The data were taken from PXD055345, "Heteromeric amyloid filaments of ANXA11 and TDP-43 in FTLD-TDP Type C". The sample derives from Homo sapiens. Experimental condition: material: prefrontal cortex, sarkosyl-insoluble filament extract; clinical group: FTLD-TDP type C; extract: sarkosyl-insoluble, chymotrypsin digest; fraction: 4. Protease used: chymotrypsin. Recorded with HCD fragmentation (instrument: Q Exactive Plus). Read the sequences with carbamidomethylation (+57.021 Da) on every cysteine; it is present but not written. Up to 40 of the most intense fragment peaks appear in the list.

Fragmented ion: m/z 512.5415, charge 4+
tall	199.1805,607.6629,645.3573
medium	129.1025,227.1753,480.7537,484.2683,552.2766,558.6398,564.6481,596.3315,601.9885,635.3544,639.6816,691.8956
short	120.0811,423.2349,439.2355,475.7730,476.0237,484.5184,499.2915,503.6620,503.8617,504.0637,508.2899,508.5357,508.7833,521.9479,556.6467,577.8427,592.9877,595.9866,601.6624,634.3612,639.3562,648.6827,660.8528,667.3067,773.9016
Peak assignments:
mz,ion
423.23,y3 +RTF
552.28,y4 +E
667.31,y5 +D
660.85,y11++
521.95,y13+++ +SR
564.65,y14+++ +K
607.66,y15+++ +E
645.36,y16+++ +L
484.27,y16++++
227.18,b2 +LL
499.29,b13+++
773.90,y13-NH3++
199.18,a2
120.08,immonium F
484.52,y16++++ iso1
Top candidate: LLEKSRAVRQAKDERTF
Confidence: 99%
Molecular formula: C88H151N29O27
Precursor mass error: +1.7 ppm
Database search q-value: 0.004
Source protein: Myosin-10 (MYH10, P35580)
Order not shown by the fragments: S5-R6, A7-K12, R15-F17